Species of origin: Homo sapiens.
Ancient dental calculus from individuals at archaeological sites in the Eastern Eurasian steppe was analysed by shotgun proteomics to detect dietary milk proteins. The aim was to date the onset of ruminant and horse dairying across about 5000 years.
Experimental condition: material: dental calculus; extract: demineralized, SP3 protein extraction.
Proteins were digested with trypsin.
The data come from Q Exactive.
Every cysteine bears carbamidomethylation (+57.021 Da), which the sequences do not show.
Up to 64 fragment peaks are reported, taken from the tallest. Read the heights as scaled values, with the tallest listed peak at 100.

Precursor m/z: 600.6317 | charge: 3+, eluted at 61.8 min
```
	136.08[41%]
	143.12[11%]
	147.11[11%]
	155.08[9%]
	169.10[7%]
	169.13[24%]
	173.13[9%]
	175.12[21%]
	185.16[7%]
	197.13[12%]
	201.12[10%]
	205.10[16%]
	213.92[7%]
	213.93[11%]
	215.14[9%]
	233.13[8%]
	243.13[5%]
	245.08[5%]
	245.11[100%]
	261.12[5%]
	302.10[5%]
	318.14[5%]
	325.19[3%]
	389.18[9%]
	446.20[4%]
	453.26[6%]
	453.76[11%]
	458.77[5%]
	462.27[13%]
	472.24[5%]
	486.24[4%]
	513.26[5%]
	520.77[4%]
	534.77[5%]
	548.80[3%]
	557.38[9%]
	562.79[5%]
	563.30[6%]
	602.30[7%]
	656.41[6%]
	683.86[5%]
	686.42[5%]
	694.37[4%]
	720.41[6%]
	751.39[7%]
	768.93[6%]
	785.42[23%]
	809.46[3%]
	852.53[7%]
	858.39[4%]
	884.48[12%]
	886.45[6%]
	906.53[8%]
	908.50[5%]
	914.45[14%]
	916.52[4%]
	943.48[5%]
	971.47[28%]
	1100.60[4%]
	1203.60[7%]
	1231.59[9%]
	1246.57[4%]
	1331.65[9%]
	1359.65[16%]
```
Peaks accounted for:
  245.11 y2 +PE
  694.37 b6
  751.39 b7 +G
  914.45 b8 +Y
  971.47 b9 +G
  486.24 b9^2
  534.77 b10^2 +P
  1231.59 b11 +Y
  1359.65 b12 +Q
  143.12 a2
  886.45 a8
  943.48 a9
  1203.60 a11
  1331.65 a12
  318.14 int(YGP)
  325.19 int(QPV)
  389.18 int(PYQ)
  446.20 int(GPYQ)
  136.08 immonium Y
Peptide call: IGRFGYGYGPYQPVPE, 99%
Precursor mass error: +3.0 ppm; Explained intensity: 44%; Bonds covered: 8 of 15; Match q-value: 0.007; From protein: Statherin (STATH, P02808); Residues: 30-45; Neutral mass: 1798.873 Da; Cleavage: one end was not made by the enzyme